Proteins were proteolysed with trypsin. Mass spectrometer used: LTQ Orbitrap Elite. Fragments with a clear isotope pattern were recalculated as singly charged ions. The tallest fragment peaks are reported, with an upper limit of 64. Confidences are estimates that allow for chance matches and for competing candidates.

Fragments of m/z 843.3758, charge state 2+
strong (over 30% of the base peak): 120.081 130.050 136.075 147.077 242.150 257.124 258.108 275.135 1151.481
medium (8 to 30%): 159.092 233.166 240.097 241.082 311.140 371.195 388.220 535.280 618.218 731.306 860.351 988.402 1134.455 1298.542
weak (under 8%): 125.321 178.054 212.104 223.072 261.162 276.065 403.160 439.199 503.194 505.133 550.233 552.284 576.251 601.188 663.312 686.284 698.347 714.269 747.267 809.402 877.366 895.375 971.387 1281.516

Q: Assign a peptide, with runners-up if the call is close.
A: IDC(+57.02)DNLEQYFIQQ
Confidence: 99%
Also possible: -

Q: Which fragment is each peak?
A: y2-H2O 257.12; y2-NH3 258.11; y2 275.14; y1 147.08; y1-NH3 130.05; imm F 120.08; int(IQ) 242.15; b9 1151.48; imm Y 136.08; b8 988.40; y3 388.22; b5 618.22; b6 731.31; b10 1298.54; b7 860.35; y4 535.28; int(YF) 311.14; int(FI-CO) 233.17; b9-NH3 1134.46; y3-NH3 371.20; b5-NH3 601.19; int(FI) 261.16; b8-NH3 971.39; int(DC(+57.02)) 276.07; int(C(+57.02)DNL) 503.19; int(QYF) 439.20; int(QYFI) 552.28; b6-NH3 714.27; int(DC(+57.02)DN) 505.13; b10-NH3 1281.52; y5 698.35

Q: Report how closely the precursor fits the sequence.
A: Theoretical m/z = 843.3774, thus error = -1.9 ppm.

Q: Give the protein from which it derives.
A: ATP-dependent RNA helicase DDX1 (DDX1, Q92499), residues 517 to 529.

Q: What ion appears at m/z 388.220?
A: At m/z 388.220 the ion is y3, which denotes the last 3 residues (IQQ), charge 1+.

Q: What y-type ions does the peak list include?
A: y1, y2, y3, y4 and y5.